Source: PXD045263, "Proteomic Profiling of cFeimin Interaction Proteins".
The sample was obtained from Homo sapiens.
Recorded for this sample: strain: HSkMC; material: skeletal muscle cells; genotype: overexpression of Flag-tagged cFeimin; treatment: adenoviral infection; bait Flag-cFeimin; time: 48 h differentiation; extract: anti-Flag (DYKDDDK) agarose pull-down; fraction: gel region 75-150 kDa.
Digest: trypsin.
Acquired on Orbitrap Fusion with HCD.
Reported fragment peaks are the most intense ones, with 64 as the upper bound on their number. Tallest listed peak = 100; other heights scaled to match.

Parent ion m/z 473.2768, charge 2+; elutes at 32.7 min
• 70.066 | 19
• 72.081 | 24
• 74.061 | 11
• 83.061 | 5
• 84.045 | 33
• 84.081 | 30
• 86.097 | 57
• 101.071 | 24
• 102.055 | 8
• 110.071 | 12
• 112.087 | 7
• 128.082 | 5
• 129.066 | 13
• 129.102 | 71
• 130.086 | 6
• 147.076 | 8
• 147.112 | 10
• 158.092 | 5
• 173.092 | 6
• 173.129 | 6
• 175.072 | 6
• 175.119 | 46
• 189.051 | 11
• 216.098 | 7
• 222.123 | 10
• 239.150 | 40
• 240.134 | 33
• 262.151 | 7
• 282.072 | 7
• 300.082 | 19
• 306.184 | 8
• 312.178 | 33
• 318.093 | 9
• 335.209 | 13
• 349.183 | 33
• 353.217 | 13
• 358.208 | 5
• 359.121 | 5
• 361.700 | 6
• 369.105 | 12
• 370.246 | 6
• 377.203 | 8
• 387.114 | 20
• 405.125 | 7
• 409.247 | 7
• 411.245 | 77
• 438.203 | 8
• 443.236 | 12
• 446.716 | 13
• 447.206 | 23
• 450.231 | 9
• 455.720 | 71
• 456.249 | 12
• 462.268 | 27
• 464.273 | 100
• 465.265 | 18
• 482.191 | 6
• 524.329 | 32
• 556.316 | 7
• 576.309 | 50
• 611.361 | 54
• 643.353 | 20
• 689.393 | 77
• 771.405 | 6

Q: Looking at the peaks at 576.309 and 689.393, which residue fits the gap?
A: The separation is 113.084, consistent with leucine or isoleucine (L/I) at residue mass 113.084.

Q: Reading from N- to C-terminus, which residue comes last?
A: R, arginine.

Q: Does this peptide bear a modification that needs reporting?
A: Nope.

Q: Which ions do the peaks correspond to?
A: [(175.119, "y1 +R"), (262.151, "y2 +S"), (349.183, "y3 +S"), (462.268, "y4 +L"), (576.309, "y5 +N"), (689.393, "y6 +L"), (409.247, "y7++ +K"), (370.246, "b3 +QKL"), (158.092, "y1-NH3"), (239.150, "b2-H2O"), (240.134, "b2-NH3"), (353.217, "b3-NH3"), (101.071, "a1"), (464.273, "precursor-H2O++"), (84.045, "imm Q-NH3"), (84.081, "imm K-NH3"), (86.097, "imm L/I"), (112.087, "imm R-NH3")]

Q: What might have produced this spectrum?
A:
#1 QKLNLSSR [0.99]

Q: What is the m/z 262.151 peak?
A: mz=262.151; ion=y2; description=the last 2 residues (SR), charge 1+

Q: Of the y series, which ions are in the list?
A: y1, y2, y3, y4, y5, y6 and y7.

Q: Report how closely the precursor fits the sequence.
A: The theoretical value, m/z 473.2774, yields a relative error of -1.4 ppm.

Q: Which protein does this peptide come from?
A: Myosin-10 (MYH10, P35580), residues 1330 to 1337.